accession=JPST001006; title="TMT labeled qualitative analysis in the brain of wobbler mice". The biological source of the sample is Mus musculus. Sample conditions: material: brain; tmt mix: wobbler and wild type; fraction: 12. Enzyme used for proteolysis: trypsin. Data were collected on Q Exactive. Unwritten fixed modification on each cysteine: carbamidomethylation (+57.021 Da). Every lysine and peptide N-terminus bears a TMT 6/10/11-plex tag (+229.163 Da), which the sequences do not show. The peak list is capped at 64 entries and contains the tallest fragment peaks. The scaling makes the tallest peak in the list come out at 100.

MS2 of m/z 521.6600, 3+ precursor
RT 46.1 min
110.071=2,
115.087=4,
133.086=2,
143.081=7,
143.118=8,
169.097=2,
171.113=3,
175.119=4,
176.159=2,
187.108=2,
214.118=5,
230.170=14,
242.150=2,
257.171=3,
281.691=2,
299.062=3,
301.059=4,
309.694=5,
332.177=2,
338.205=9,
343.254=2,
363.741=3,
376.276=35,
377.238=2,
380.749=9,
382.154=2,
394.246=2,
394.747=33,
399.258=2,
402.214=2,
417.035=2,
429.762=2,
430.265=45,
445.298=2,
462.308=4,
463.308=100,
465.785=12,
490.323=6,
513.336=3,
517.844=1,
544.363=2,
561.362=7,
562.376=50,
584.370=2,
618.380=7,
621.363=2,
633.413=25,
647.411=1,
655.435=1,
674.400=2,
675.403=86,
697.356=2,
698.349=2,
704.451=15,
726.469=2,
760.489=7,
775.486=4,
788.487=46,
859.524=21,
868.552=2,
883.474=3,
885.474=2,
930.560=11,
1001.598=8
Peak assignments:
- y1, 376.276
- y2, 463.308
- y3, 562.376
- y3^2, 281.691
- y4, 633.413
- y5, 704.451
- y6, 775.486
- b1, 377.238
- b2, 490.323
- b3, 561.362
- b4, 618.380
- b5, 675.403
- b6, 788.487
- b7, 859.524
- b8, 930.560
- b9, 1001.598
- y2-18, 445.298
- y3-18, 544.363
- a5, 647.411
- a6, 760.489
- internal AA-28, 115.087
- internal AA, 143.081
- internal GI-28, 143.118
- internal VS-18, 169.097
- internal GI, 171.113
- internal VS, 187.108
- internal AAA, 214.118
- internal LAG, 242.150
- tag ion, 230.170
Proposed peptides:
#1 FLAGGIAAAVSK, probability 0.99
Modified residues: only the fixed ones
Formula: C67[13C]8H125N15[15N]2O18
Calculated mass: 1561.9598 Da
Error: -1.0 ppm
Share of listed intensity explained: 73%
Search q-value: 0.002
Source protein: ADP/ATP translocase 1 (Slc25a4, P48962)
Species: Mus musculus
Observed mass: 1561.958 Da
Termini: one end was not made by the enzyme
Order taken from the database: none